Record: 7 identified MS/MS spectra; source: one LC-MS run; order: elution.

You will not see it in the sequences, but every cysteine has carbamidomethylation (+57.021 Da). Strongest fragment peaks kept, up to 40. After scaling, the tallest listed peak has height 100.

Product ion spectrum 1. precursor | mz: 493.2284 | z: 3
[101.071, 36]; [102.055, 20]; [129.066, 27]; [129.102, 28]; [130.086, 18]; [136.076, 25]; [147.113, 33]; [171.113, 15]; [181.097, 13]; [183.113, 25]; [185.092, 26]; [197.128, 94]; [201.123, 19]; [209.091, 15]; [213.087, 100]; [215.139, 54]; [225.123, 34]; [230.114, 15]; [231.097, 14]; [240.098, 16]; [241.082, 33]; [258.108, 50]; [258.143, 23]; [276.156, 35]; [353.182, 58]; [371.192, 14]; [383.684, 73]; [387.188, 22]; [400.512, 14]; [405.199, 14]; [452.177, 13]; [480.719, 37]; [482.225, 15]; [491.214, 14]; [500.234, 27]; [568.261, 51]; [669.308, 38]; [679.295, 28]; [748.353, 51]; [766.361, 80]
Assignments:
147.113  y1+
276.156  y2+
405.199  y3+
568.261  y4+
669.308  y5+
766.361  y6+
383.684  y6++
371.192  b3+
500.234  b4+
129.102  y1-H2O+
130.086  y1-NH3+
258.143  y2-H2O+
387.188  y3-H2O+
748.353  y6-H2O+
480.719  y8-H2O++
225.123  b2-H2O+
353.182  b3-H2O+
482.225  b4-H2O+
102.055  a1+
215.139  a2+
185.092  int. PD-CO
213.087  int. PD
230.114  int. QE-CO
240.098  int. QE-H2O
258.108  int. QE
491.214  int. PTYE
101.071  immonium Q
136.076  immonium Y
ID: EIQEPDPTYEEK
Probability correct: 95%

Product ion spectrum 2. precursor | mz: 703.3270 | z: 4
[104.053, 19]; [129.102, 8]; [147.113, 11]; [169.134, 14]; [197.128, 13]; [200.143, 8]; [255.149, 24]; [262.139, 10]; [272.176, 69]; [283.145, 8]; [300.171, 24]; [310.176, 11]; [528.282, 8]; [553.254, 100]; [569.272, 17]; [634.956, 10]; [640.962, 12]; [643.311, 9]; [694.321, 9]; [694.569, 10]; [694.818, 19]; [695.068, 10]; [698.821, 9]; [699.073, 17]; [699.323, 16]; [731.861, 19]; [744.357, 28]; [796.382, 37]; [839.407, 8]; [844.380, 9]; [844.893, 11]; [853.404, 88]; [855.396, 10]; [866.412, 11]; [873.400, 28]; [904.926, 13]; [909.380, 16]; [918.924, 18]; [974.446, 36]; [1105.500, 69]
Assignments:
147.113  y1+
310.176  y2+
528.282  y4+
643.311  y5+
744.357  y6+
873.400  y7+
974.446  y8+
731.861  b15++
796.382  b16++
853.404  b17++
569.272  b17+++
918.924  b18++
129.102  y1-H2O+
855.396  y7-H2O+
844.893  b17-NH3++
698.821  precursor-H2O++++
699.073  precursor-NH3++++
104.053  immonium M
699.323  precursor-NH3++++ M+1
ID: (ac)-SSASGLRRGHPAGGEENMTETDAFYK
Probability correct: 90%

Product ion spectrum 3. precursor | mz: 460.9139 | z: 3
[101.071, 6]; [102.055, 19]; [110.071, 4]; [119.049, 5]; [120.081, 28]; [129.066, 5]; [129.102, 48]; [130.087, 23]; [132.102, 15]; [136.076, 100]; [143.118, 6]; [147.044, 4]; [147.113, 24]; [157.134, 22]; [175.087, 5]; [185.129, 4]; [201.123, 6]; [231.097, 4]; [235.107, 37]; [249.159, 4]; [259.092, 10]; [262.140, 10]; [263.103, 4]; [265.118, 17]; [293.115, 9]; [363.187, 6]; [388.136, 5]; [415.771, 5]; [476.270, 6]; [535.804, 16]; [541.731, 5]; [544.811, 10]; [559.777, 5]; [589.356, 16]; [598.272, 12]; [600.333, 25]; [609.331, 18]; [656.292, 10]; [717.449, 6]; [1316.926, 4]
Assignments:
147.113  y1+
262.140  y2+
363.187  y3+
476.270  y4+
589.356  y5+
717.449  y6+
415.771  y7++
544.811  y9++
609.331  y10++
293.115  b2+
129.102  y1-H2O+
130.087  y1-NH3+
535.804  y9-H2O++
600.333  y10-H2O++
265.118  a2+
231.097  int. EE-CO
259.092  int. EE
388.136  int. EEE
102.055  immonium E
136.076  immonium Y
ID: YEEEIKILTDK
Probability correct: 99%

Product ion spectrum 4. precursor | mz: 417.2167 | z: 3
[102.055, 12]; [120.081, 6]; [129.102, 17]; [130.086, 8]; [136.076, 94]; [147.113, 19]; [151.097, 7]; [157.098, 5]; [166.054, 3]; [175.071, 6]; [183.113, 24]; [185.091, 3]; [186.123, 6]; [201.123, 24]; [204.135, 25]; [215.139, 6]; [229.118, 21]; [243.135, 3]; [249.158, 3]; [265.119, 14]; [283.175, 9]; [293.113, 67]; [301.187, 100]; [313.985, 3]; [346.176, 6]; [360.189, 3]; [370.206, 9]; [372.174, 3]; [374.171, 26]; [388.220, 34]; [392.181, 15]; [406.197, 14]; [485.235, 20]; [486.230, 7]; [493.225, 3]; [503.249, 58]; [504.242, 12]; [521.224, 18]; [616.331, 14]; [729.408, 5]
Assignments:
147.113  y1+
204.135  y2+
301.187  y3+
151.097  y3++
388.220  y4+
503.249  y5+
616.331  y6+
729.408  y7+
229.118  b2+
392.181  b3+
521.224  b4+
129.102  y1-H2O+
130.086  y1-NH3+
186.123  y2-H2O+
283.175  y3-H2O+
370.206  y4-H2O+
485.235  y5-H2O+
374.171  b3-H2O+
102.055  a1+
201.123  a2+
157.098  int. SP-CO
185.091  int. SP
215.139  int. EL-CO
243.135  int. EL
265.119  int. YE-CO
293.113  int. YE
406.197  int. YEL
136.076  immonium Y
ID: EVYELLDSPGK
Probability correct: 99%

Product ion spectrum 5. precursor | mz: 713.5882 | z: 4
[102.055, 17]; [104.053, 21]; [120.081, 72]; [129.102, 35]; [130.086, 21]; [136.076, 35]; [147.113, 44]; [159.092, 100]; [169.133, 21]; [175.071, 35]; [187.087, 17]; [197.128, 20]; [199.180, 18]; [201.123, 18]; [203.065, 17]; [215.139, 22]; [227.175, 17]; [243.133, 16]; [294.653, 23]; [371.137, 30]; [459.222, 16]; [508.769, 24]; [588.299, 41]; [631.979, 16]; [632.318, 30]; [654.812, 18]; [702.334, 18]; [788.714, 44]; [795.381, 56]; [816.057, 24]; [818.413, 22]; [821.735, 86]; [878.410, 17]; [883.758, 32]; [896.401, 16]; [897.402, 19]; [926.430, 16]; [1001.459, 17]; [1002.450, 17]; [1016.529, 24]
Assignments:
147.113  y1+
588.299  y6+
294.653  y6++
702.334  y7+
795.381  y14++
788.714  y20+++
821.735  y21+++
883.758  y22+++
203.065  b2+
1001.459  b8+
897.402  b14++
129.102  y1-H2O+
130.086  y1-NH3+
371.137  b3-H2O+
175.071  a2+
102.055  immonium E
120.081  immonium F
136.076  immonium Y
159.092  immonium W
ID: DSWVERLDFNPDRYLQDNPASGEK
Probability correct: 90%

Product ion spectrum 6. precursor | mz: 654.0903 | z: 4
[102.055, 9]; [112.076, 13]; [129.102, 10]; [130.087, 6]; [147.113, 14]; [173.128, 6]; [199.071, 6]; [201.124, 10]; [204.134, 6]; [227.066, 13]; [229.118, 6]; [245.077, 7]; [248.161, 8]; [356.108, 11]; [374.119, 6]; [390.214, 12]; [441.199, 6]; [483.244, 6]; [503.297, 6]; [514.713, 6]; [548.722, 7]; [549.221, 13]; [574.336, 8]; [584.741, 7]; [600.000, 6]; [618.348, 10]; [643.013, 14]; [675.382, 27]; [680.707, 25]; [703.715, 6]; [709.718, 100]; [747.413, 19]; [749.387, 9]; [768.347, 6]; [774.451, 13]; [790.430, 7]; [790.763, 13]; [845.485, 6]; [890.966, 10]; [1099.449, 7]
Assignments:
147.113  y1+
248.161  y2+
600.000  y16+++
643.013  y17+++
680.707  y18+++
709.718  y19+++
747.413  y20+++
790.430  y21+++
245.077  b2+
374.119  b3+
129.102  y1-H2O+
130.087  y1-NH3+
227.066  b2-H2O+
356.108  b3-H2O+
102.055  a1+
173.128  int. IS-CO
201.124  int. IS
229.118  int. DL
790.763  y21+++ M+1
ID: EDEISLEDLIERERSALGPNVTK
Probability correct: 90%

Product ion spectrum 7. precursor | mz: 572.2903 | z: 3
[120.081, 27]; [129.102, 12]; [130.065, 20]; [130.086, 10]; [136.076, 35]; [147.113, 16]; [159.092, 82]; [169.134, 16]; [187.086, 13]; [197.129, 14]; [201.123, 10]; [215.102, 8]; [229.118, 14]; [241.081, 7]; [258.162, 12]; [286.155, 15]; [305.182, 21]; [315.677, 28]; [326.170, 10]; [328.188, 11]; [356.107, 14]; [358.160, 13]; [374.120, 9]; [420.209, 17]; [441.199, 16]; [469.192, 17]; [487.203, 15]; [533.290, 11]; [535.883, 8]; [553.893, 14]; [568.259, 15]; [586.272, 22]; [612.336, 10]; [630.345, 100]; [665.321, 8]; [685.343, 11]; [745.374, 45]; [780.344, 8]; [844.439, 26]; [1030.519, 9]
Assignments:
147.113  y1+
305.182  y3+
420.209  y4+
533.290  y5+
630.345  y6+
315.677  y6++
745.374  y7+
844.439  y8+
1030.519  y9+
374.120  b3+
487.203  b4+
586.272  b5+
685.343  b6+
129.102  y1-H2O+
130.086  y1-NH3+
612.336  y6-H2O+
241.081  b2-H2O+
356.107  b3-H2O+
469.192  b4-H2O+
568.259  b5-H2O+
201.123  int. DL-CO
215.102  int. VD
229.118  int. DL
258.162  int. VW-CO
286.155  int. VW
326.170  int. DPL
328.188  int. DLV
358.160  int. EDL
441.199  int. DPLD
159.092  immonium W
ID: EEDLVVWVDPLDGTK
Probability correct: 99%

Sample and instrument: The sample was taken from Homo sapiens. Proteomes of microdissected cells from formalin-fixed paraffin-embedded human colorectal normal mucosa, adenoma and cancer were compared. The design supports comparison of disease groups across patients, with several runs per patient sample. Proteolysis was carried out with trypsin. For these spectra the fragmentation method was HCD.